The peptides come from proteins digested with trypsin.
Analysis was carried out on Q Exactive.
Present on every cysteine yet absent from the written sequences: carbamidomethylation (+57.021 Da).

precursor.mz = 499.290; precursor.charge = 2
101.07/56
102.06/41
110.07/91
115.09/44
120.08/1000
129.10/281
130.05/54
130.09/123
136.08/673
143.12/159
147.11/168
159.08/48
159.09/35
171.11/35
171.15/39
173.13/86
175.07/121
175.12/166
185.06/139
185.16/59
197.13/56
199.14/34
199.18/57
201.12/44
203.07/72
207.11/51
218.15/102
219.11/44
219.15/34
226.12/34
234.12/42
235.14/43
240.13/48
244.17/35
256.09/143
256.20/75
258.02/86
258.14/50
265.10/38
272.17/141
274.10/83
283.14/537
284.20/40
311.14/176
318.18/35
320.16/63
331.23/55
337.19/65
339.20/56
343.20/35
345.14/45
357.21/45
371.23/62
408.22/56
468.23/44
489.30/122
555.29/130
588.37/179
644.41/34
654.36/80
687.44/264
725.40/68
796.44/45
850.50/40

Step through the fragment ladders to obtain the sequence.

The neutral mass is 996.565 Da for the 2+ precursor at m/z 499.290.

y ions, from the C-terminus, starting at water plus a proton (19.018):
y1 147.11: +128.09 = K
y2 218.15: +71.04 = A
y3 331.23: +113.08 = L/I
y5 489.30: +158.07 = a mass that would fit A + S, or G + T
y6 588.37: +99.07 = V
y7 687.44: +99.07 = V
y8 850.50: +163.06 = Y
Subtracting the last y ion from MH+: 147.07 = F

Partial sequence: FYVV<158.07>LAK. Leu and Ile weigh the same, so both are written L.

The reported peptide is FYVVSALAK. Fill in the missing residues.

Gap 158.07 -> SA (158.069)
The peptide's calculated mass is 996.564 Da.

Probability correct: 99%
Ion assignments: y1 (147.11), y2 (218.15), y3 (331.23), y5 (489.30), y6 (588.37), y7 (687.44), y8 (850.50), b2 (311.14), y1-H2O (129.10), y1-NH3 (130.09), y2-NH3 (201.12), a2 (283.14), internal-SA (159.08), internal-VV-CO (171.15), internal-VV (199.14), internal-VSA-H2O (240.13), internal-VSA (258.14), internal-SALA (343.20), internal-VVSA (357.21), internal-VSAL (371.23), immonium F (120.08), immonium Y (136.08)